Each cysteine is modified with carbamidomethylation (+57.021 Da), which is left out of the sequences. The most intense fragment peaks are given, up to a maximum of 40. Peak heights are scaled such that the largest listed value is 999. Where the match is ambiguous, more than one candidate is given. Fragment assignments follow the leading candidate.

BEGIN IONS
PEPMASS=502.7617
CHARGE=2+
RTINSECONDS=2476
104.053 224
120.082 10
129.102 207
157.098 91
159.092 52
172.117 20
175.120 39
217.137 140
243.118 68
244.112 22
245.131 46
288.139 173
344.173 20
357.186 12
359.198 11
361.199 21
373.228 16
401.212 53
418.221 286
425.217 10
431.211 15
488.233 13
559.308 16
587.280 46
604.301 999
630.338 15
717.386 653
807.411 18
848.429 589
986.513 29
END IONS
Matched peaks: 175.120 is y1, 361.199 is y2, 418.221 is y3, 604.301 is y4, 717.386 is y5, 359.198 is y5++, 848.429 is y6, 157.098 is b2, 288.139 is b3, 344.173 is y2-NH3, 587.280 is y4-NH3, 129.102 is a2, 217.137 is int(ML-CO), 245.131 is int(ML), 431.211 is int(MLW), 488.233 is int(MLWG), 104.053 is M immonium, 159.092 is W immonium
Candidate: GVMLWGWR
Match probability: 0.99
Modifications: none; Intensity explained: 93%; Bond coverage: 6 of 7; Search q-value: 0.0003; Organism: Homo sapiens; Precursor neutral mass: 1003.509 Da

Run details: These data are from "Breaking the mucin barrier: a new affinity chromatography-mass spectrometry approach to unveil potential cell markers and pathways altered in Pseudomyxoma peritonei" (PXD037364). Species listed for the study: Homo sapiens and Trypanosoma cruzi cruzi. The proteins were cleaved with trypsin. Analysis was carried out on TripleTOF 6600.